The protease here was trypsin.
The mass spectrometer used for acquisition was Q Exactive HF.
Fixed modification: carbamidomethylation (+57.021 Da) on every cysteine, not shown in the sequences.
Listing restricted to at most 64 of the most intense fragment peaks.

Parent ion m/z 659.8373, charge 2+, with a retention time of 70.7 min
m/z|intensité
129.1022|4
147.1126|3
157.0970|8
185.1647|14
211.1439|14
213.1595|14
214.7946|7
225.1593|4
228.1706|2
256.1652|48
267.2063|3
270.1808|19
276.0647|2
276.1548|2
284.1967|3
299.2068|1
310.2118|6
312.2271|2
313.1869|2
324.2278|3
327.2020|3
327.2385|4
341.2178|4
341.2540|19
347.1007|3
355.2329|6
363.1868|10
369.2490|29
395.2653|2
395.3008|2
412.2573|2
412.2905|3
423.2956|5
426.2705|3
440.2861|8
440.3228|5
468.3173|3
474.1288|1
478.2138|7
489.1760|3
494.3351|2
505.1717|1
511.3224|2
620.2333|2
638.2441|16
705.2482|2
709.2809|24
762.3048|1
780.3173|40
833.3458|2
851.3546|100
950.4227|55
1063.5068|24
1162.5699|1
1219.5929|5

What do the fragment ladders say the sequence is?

The precursor, m/z 659.8373 with charge state 2+, has neutral mass 1317.660 Da.

With water plus a proton (19.018) as the starting point, the y ladder from the C-terminus reads:
y1 147.1126: +128.0948 = K
y2 276.1548: +129.0422 = E
y3 363.1868: +87.0320 = S
y4 478.2138: +115.0270 = D
y5 638.2441: +160.0303 = C(+57.02)
y6 709.2809: +71.0368 = A
y7 780.3173: +71.0364 = A
y8 851.3546: +71.0373 = A
y9 950.4227: +99.0681 = V
y10 1063.5068: +113.0841 = L/I
y11 1162.5699: +99.0631 = V
y12 1219.5929: +57.0230 = G
Taking the last y ion from MH+ leaves 99.07 = V

From the N-terminus, the b series, with one proton (1.007) as its origin:
b? 157.0970: +156.0897 = a gap consistent with R, or G + V
b? 256.1652: +99.0682 = V
b? 369.2490: +113.0838 = L/I
b? 468.3173: +99.0683 = V

Calculated mass 1317.660 Da; matched peptide VGVLVAAACDSEK. The ladders do not distinguish L from I.

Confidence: confident, 99%
Annotated peaks: 147.1126 y1; 276.1548 y2; 363.1868 y3; 478.2138 y4; 638.2441 y5; 709.2809 y6; 780.3173 y7; 851.3546 y8; 950.4227 y9; 1063.5068 y10; 1162.5699 y11; 1219.5929 y12; 157.0970 b2; 256.1652 b3; 369.2490 b4; 468.3173 b5; 620.2333 y5-H2O; 762.3048 y7-H2O; 833.3458 y8-H2O; 129.1022 a2; 228.1706 a3; 341.2540 a4; 440.3228 a5; 185.1647 internal VL-CO; 213.1595 internal VL; 270.1808 internal GVL; 276.0647 internal CD; 284.1967 internal LVA; 312.2271 internal VLV; 313.1869 internal VAAA; 347.1007 internal ACD; 355.2329 internal LVAA